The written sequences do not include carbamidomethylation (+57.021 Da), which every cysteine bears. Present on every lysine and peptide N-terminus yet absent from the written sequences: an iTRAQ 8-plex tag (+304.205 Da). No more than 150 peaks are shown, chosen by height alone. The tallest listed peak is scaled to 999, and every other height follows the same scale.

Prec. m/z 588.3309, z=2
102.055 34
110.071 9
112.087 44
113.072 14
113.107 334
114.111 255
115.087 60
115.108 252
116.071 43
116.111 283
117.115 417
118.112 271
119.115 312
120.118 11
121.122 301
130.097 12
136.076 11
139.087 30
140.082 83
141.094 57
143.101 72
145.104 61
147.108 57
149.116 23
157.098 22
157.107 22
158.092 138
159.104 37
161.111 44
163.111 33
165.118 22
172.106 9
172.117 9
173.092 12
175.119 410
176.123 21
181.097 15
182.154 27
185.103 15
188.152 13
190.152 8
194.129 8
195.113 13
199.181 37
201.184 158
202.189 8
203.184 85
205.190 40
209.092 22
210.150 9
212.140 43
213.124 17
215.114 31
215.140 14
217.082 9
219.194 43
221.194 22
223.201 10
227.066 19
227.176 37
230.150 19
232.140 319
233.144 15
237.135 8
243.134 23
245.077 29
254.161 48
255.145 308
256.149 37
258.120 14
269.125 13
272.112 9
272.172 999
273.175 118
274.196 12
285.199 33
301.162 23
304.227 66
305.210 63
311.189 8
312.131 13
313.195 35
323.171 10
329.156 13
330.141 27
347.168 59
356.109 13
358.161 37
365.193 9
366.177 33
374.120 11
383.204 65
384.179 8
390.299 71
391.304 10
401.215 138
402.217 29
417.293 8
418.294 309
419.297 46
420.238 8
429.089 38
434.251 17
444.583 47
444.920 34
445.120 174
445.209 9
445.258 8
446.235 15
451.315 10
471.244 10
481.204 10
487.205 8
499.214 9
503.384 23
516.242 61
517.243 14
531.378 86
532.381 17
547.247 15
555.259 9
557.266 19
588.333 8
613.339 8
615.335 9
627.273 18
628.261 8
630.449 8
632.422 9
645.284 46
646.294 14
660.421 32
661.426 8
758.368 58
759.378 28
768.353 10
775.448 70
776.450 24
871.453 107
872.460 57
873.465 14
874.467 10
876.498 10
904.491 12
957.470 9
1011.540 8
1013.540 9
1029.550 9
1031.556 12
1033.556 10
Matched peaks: 175.12 [y1] | 272.17 [y2] | 401.22 [y3] | 516.24 [y4] | 645.28 [y5] | 758.37 [y6] | 418.29 [b1] | 531.38 [b2] | 660.42 [b3] | 775.45 [b4] | 904.49 [b5] | 157.11 [y1-H2O] | 158.09 [y1-NH3] | 254.16 [y2-H2O] | 255.15 [y2-NH3] | 383.20 [y3-H2O] | 499.21 [y4-NH3] | 627.27 [y5-H2O] | 628.26 [y5-NH3] | 390.30 [a1] | 503.38 [a2] | 632.42 [a3] | 876.50 [a5] | 588.33 [precursor++] | 215.14 [internal LE-CO] | 217.08 [internal ED-CO] | 227.07 [internal ED-H2O] | 243.13 [internal LE] | 245.08 [internal ED] | 356.11 [internal EDE-H2O] | 358.16 [internal LED] | 374.12 [internal EDE] | 487.21 [internal LEDE] | 102.06 [imm. E] | 112.09 [imm. R-NH3] | 305.21 [whole tag] | 113.11 [tag reporter] | 114.11 [tag reporter] | 115.11 [tag reporter] | 116.11 [tag reporter] | 117.12 [tag reporter] | 118.11 [tag reporter] | 119.12 [tag reporter] | 120.12 [tag reporter] | 121.12 [tag reporter] | 176.12 [y1 13C] | 256.15 [y2-NH3 13C] | 273.18 [y2 13C] | 391.30 [a1 13C] | 402.22 [y3 13C] | 419.30 [b1 13C] | 517.24 [y4 13C] | 532.38 [b2 13C] | 646.29 [y5 13C] | 661.43 [b3 13C] | 759.38 [y6 13C] | 776.45 [b4 13C]
What it could be: {"LLEDEPR": "confident"}
Mods: only the fixed ones; Elemental formula: C44[13C]7H86N13[15N]O17; Monoisotopic mass: 1174.6501 Da; Share of listed intensity explained: 68%; Residues the ladder does not order: none

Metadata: organism=Rattus rattus. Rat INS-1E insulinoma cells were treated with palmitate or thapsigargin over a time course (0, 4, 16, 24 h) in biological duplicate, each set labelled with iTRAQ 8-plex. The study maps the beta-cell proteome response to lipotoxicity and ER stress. The sample: material: INS-1E insulinoma cells; strain: INS-1E. The peptides come from proteins digested with trypsin. MS instrument: LTQ Orbitrap Velos | fragmentation: HCD.